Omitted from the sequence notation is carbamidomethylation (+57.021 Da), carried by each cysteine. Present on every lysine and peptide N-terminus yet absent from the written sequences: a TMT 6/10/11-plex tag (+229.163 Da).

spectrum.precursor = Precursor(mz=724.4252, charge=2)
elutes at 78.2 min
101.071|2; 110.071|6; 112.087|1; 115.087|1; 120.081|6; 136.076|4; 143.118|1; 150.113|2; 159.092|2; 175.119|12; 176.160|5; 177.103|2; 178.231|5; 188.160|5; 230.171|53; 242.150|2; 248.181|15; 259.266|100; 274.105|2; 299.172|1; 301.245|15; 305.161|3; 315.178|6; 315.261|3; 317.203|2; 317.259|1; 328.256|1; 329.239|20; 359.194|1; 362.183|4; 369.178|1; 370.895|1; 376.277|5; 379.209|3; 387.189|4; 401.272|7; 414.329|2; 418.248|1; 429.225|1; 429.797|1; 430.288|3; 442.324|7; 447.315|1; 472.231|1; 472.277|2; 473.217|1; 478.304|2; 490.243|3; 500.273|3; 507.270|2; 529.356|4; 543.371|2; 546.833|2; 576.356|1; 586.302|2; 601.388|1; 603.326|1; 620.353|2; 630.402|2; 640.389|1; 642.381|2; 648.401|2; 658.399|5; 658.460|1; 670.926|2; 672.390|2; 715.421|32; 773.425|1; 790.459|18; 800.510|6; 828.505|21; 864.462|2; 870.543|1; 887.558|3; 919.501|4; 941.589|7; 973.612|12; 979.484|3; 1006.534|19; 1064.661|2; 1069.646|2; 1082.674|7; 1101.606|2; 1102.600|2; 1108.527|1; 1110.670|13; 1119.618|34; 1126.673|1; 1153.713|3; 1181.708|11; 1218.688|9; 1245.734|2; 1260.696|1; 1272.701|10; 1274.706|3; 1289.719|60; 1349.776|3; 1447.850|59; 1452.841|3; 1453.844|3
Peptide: VISEGILQGFR (secure, 99%)
Molecular formula: C63[13C]4H111N16[15N]O18
Bond coverage: 10 of 10
From protein: Octanoyltransferase LipM (lipM, P54511)
Protein positions: 112-122
Measured neutral mass: 1446.836 Da
Order not shown by the fragments: none
Ions assigned: 101.071 Imm-Q; 112.087 Imm-R-NH3; 120.081 Imm-F; 175.119 y1; 230.171 cleaved tag; 274.105 int SEG; 299.172 int LQG; 301.245 a1; 305.161 y2-NH3; 329.239 b1; 362.183 y3-NH3; 379.209 y3; 387.189 int ISEG; 414.329 a2; 442.324 b2; 490.243 y4-NH3; 507.270 y4; 529.356 b3; 603.326 y5-NH3; 620.353 y5; 630.402 a4; 640.389 b4-H2O; 658.399 b4; 715.421 b5; 773.425 y7-NH3; 790.459 y7; 800.510 a6; 828.505 b6; 919.501 y8; 941.589 b7; 1006.534 y9; 1069.646 b8; 1101.606 y10-H2O; 1102.600 y10-NH3; 1119.618 y10; 1126.673 b9; 1447.850 prec

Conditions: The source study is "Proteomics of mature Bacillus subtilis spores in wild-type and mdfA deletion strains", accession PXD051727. Organism: Bacillus subtilis PY79. Sample details: strain: PY79; material: mature spores; extract: high pH reversed-phase peptide fraction; fraction: 6. Proteolysis: trypsin. The data come from Orbitrap Fusion.